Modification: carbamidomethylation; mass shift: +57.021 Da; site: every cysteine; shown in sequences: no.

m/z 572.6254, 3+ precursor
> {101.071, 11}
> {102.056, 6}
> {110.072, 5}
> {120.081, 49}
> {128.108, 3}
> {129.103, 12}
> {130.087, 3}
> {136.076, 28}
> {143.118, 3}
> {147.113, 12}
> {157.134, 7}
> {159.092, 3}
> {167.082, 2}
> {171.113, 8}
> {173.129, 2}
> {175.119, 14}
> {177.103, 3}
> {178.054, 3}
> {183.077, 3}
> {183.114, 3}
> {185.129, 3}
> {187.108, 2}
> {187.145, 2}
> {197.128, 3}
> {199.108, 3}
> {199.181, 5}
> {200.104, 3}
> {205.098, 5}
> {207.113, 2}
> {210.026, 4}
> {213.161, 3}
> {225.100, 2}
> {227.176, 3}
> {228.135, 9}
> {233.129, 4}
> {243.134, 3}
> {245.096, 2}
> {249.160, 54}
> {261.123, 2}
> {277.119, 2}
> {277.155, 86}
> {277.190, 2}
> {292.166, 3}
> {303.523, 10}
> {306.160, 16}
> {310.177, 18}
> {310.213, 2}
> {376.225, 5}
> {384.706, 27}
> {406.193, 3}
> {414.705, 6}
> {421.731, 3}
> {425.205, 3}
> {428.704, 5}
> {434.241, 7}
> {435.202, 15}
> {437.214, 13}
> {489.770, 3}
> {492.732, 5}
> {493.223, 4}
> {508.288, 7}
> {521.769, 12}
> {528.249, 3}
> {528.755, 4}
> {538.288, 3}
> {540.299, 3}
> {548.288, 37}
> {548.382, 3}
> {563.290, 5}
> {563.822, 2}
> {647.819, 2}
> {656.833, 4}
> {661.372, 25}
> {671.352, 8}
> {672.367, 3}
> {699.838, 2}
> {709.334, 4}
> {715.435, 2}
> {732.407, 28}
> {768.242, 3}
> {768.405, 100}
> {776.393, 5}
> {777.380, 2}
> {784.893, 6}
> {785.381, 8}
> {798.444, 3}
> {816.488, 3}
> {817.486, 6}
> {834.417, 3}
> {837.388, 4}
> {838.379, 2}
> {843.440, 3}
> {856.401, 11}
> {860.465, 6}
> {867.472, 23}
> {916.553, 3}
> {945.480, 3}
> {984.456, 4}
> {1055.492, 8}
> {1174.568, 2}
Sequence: FGLSHDQAQAILEMR
Chance of being right: 99%
Modified residues: none | Molecular formula: C74H118N22O23S | Theoretical neutral mass: 1714.8461 Da | Intensity explained: 33% | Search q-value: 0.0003 | Measured neutral mass: 1714.854 Da | Residues the ladder does not order: S4-A8
Peak labels: immonium Q (101.071), immonium E (102.056), immonium H (110.072), immonium F (120.081), y1 (175.119), a2 (177.103), b2 (205.098), y2 (306.160), y7-H2O^2 (421.731), b8^2 (428.704), y3 (435.202), b9^2 (492.732), y9-NH3^2 (521.769), b10^2 (528.249), b10^2 M+1 (528.755), y4 (548.288), y11-NH3^2 (647.819), y5 (661.372), y12^2 (699.838), y6 (732.407), y14-NH3^2 (776.393), y14^2 (784.893), b8-H2O (838.379), y7-NH3 (843.440), b8 (856.401), y7 (860.465), b9 (984.456), b10 (1055.492)
Another precursor seems to contribute: TPM[Oxidation]FLLDYK (2+, m/z 572.29): y1 (147.113), b2 (199.108), y2 (310.177), y3 (425.205), y4 (538.288), y6 (798.444), y7 (945.480)

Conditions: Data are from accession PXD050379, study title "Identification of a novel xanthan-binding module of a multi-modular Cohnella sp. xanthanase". The analysed material came from Cohnella sp. Culture supernatants in LDS buffer, short NuPAGE run, in-gel trypsin digestion; nanoLC C18 110 min gradient on Q Exactive HF-X, positive DDA HCD; MaxQuant LFQ. Conditions of this sample: strain: 56 VKM B-36720; genome: JAZDQE000000000; material: culture supernatant (secretome); extract: in-gel tryptic digest. The enzyme used for digestion was trypsin. The fragments were produced by HCD.